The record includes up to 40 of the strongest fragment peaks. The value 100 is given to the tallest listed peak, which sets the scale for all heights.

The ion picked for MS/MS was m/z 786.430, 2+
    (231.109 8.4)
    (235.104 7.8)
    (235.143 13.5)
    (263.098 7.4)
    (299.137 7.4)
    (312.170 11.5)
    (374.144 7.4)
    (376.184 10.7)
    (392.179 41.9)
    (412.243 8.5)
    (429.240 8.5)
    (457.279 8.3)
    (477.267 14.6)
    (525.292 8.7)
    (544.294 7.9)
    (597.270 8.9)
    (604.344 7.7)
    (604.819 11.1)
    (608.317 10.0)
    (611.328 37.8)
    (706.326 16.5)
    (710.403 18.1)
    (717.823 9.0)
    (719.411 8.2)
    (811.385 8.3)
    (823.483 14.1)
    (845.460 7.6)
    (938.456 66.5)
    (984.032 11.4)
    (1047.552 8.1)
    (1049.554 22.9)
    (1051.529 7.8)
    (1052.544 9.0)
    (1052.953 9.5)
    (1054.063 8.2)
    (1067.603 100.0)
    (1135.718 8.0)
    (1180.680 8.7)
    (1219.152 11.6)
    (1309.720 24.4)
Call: VYELPFLVALDHR
Conf.: 0.99
Alternative assignments: n/a
PTMs: none
Formula: C75H114N18O19
Theoretical neutral mass: 1570.8508 Da
Intensity explained: 48%
Bonds covered: 6 of 12
Source protein: Diacylglycerol lipase-beta (DAGLB, Q8NCG7)
Organism: Homo sapiens
Measured neutral mass: 1570.845 Da
Order not fixed by the main ion series: V1-Y2, P5-F6, A9-R13
Annotation: 235.14 (a(2)), 392.18 (b(3)), 412.24 (y(7)(2+)), 457.28 (PFLV internal), 477.27 (y(8)-NH3(2+)), 525.29 (y(9)-H2O(2+)), 611.33 (y(5)), 710.40 (y(6)), 823.48 (y(7)), 1067.60 (y(9)), 1180.68 (y(10)), 1309.72 (y(11))

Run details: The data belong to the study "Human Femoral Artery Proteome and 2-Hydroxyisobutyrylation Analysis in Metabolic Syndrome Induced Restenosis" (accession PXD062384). The origin of the sample is Homo sapiens. Enzyme used for proteolysis: trypsin. Acquired on timsTOF Pro. Note that fragments of known charge are reported as if singly charged.